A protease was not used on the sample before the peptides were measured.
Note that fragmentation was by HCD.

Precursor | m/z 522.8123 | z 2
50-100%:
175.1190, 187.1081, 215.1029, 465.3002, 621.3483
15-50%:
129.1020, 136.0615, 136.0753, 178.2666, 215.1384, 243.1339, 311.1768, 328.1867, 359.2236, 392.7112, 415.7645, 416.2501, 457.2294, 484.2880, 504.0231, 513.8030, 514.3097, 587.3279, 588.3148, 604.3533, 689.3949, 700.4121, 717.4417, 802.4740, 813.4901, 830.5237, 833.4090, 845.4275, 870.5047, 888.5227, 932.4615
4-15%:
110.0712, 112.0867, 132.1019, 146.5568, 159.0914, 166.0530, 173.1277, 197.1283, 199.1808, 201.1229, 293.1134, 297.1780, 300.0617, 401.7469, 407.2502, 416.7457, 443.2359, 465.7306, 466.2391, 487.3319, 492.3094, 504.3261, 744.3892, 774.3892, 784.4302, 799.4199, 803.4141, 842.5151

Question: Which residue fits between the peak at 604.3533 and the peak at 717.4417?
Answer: The gap is 113.0884, which matches leucine or isoleucine (L/I), residue mass 113.0841.

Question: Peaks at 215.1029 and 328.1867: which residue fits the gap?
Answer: The observed gap, 113.0838, agrees with the residue mass of leucine or isoleucine (L/I), 113.0841.

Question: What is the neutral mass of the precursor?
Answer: Neutral mass = 2 × (m/z − 1.00728) = 1043.610 Da.

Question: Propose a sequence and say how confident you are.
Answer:
- DVLLSSVRR (99%)

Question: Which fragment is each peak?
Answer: {"immonium R-NH3": 112.0867, "internal-LS-CO": 173.1277, "y1": 175.1190, "a2": 187.1081, "internal-LS": 201.1229, "b2": 215.1029, "b3": 328.1867, "y6++": 359.2236, "y7-NH3++": 407.2502, "y7++": 415.7645, "y8++": 465.3002, "p-H2O++": 513.8030, "p-H2O++ 13C": 514.3097, "y5-NH3": 587.3279, "y5": 604.3533, "y6-NH3": 700.4121, "y6": 717.4417, "y7-NH3": 813.4901, "y7": 830.5237, "a8": 842.5151, "b8": 870.5047}

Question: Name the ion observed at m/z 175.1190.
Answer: m/z 175.1190 represents y1, namely the last residue (R), charge 1+.

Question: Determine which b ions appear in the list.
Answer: b2, b3 and b8.

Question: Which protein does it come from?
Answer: Phosducin-like protein 3 (PDCL3, Q9H2J4), residues 218 to 226.